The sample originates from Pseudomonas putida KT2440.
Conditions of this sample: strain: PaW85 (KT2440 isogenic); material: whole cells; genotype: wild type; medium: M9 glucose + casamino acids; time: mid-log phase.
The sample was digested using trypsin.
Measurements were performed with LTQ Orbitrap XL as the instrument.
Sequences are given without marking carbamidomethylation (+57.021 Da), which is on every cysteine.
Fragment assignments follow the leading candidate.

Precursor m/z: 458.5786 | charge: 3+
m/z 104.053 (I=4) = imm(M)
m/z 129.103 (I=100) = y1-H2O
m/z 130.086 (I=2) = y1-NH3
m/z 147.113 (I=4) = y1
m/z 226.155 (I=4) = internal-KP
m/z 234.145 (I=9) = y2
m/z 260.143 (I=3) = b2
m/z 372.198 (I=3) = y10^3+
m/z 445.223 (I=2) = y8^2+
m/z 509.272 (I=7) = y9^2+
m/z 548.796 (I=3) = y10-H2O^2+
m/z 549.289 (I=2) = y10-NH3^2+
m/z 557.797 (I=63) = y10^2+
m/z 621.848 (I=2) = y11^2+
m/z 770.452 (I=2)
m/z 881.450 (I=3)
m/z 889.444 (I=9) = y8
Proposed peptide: MKPKGERPSESK [0.99]
Mods: none
Chemical formula: C57H100N18O19S
Precursor mass error: +0.5 ppm
Intensity explained: 98%
Backbone bonds with an ion: 6 of 11
From protein: Sulfate/thiosulfate import ATP-binding protein CysA (cysA, Q88CL2)
Location: 101-112
Taxon: Pseudomonas putida
Observed mass: 1372.714 Da